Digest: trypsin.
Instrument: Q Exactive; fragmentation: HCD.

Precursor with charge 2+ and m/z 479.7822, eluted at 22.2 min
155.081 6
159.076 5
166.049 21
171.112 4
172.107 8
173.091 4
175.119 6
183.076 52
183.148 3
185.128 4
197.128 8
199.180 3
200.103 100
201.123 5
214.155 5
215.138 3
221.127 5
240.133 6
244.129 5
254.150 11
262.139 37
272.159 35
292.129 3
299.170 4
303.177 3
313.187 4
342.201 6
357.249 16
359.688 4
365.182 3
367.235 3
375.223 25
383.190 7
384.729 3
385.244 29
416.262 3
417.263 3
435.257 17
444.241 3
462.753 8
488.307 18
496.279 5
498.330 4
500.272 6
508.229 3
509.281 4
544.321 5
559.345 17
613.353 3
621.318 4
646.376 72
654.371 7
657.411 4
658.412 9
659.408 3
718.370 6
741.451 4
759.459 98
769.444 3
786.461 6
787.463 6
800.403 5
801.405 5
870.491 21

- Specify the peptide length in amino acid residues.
  Number of residues: 9.

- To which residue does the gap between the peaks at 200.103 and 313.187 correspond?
  The separation is 113.084, consistent with leucine or isoleucine (L/I) at residue mass 113.084.

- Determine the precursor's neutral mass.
  Using (m/z − 1.00728) × 2, the mass is 957.550 Da.

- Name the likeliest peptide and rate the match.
  AQISALIDK - 99%

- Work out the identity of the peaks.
  159.076: internal SA
172.107: a2
183.076: b2-17
185.128: internal AL
200.103: b2
201.123: internal IS
244.129: y2-18
254.150: internal ISA-18
262.139: y2
272.159: internal ISA
313.187: b3
342.201: internal LID
375.223: y3
383.190: b4-17
385.244: internal ISAL
435.257: y8-18^2
488.307: y4
559.345: y5
646.376: y6
741.451: y7-18
759.459: y7
870.491: y8-17

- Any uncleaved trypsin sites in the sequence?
  No missed sites.

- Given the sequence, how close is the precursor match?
  Theory gives m/z 479.7820; the error is then +0.4 ppm.